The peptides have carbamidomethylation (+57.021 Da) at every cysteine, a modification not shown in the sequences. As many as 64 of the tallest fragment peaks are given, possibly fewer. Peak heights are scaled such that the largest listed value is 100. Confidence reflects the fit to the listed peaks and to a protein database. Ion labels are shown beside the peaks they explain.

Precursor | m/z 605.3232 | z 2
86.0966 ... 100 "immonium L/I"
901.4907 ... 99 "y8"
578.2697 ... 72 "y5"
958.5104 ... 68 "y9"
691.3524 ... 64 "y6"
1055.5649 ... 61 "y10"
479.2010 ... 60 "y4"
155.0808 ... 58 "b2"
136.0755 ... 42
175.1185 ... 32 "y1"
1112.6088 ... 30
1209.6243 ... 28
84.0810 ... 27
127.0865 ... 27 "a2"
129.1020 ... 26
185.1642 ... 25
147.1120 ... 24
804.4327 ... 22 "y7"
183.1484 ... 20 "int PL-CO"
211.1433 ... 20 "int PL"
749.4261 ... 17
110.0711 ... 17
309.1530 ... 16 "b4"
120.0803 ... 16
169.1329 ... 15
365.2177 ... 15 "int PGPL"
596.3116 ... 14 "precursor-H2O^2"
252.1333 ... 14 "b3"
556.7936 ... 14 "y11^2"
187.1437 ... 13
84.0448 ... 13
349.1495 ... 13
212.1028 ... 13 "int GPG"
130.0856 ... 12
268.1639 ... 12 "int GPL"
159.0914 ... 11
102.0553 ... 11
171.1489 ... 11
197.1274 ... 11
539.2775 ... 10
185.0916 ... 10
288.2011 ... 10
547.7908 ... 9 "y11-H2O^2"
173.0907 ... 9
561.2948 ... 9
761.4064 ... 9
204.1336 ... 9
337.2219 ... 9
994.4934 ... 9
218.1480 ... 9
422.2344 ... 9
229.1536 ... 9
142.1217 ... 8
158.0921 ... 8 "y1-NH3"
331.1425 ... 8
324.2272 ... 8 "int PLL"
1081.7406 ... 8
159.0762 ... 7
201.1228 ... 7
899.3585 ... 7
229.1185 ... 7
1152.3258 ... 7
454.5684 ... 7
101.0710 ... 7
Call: PGPGPLLVGCSR [very strong]
Elemental formula: C52H88N16O15S | Theoretical neutral mass: 1208.6336 Da | Backbone bonds with an ion: 9 of 11 | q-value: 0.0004 | Source protein: FMR1 autosomal homolog 2 (Fxr2, A0A8J8YNR6) | Organism: Rattus norvegicus

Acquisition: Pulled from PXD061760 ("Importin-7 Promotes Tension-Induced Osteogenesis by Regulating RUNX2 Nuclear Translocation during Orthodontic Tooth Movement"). Taxon: Rattus norvegicus. Conditions of this sample: material: bone marrow mesenchymal stem cells (lysate); pull-down: anti-IPO7 antibody; extract: immunoprecipitate. Protein cleavage by trypsin. Spectra from Q Exactive. Peaks come from MaxQuant's processed lists, in which most multiply charged fragments are given as 1+.